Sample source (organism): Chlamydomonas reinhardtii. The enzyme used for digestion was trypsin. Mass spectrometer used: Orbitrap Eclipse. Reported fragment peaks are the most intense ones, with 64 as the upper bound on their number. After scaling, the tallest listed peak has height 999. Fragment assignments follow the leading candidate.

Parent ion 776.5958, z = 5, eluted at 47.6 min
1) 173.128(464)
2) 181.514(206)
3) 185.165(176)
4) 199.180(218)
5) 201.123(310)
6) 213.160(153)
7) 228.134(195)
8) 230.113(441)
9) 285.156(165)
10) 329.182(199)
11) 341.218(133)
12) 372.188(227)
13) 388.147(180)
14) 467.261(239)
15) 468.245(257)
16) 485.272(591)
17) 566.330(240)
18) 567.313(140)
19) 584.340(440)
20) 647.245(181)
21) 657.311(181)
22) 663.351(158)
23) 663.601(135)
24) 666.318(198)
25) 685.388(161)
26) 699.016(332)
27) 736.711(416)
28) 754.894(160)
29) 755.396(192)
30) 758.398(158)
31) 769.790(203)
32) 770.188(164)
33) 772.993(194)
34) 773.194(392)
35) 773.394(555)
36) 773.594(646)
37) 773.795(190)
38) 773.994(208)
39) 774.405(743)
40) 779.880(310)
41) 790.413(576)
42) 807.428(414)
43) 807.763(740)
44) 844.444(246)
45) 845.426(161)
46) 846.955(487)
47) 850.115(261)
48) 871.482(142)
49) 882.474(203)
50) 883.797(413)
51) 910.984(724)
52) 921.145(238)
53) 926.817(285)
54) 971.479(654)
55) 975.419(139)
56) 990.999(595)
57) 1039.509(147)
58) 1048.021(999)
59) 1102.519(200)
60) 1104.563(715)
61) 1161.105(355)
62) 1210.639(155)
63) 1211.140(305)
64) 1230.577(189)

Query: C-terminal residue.
Lysine, i.e. K.

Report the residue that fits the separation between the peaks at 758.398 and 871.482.
A residue mass of 113.084, that of leucine or isoleucine (L/I), matches the observed gap of 113.084.

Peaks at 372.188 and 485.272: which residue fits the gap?
Observed difference: 113.084. Matching residue: leucine or isoleucine (L/I). Residue mass: 113.084.

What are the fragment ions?
758.40 = y6 | 871.48 = y7 | 754.89 = y12(2+) | 790.41 = y13(2+) | 846.96 = y14(2+) | 882.47 = y15(2+) | 910.98 = y16(2+) | 991.00 = y17(2+) | 1048.02 = y18(2+) | 699.02 = y18(3+) | 1104.56 = y19(2+) | 736.71 = y19(3+) | 1161.11 = y20(2+) | 774.41 = y20(3+) | 1210.64 = y21(2+) | 807.43 = y21(3+) | 850.12 = y22(3+) | 883.80 = y23(3+) | 201.12 = b2 | 372.19 = b4 | 485.27 = b5 | 584.34 = b6 | 685.39 = b7 | 971.48 = b10 | 1102.52 = b11 | 1230.58 = b12 | 1039.51 = y18-NH3(2+) | 467.26 = b5-H2O | 468.25 = b5-NH3 | 566.33 = b6-H2O | 567.31 = b6-NH3 | 173.13 = a2 | 772.99 = precursor-H2O(5+) | 773.19 = precursor-NH3(5+) | 185.17 = int IV-CO | 213.16 = int IV | 228.13 = int NI | 230.11 = int QT | 285.16 = int GNI | 329.18 = int TQV | 341.22 = int QVI | 388.15 = int TGND | 755.40 = y12(2+) 13C | 773.39 = precursor-NH3(5+) 13C | 773.59 = precursor-NH3(5+) 13C2 | 773.80 = precursor-NH3(5+) 13C3 | 807.76 = y21(3+) 13C | 1211.14 = y21(2+) 13C

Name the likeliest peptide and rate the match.
TVGNIVTGNDMQTQVIINC(+57.02)GALAC(+57.02)LHNLLMTNHKK
Probability correct: 99%
Runners-up: none close

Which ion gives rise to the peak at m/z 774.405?
The peak at m/z 774.405 comes from y20(3+), that is, the last 20 residues (IINCGALACLHNLLMTNHKK), charge 3+.

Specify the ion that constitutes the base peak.
m/z 1048.021, ion y18(2+), the last 18 residues (NCGALACLHNLLMTNHKK), charge 2+.

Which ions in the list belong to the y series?
y6, y7, y12, y13, y14, y15, y16, y17, y18, y19, y20, y21, y22 and y23.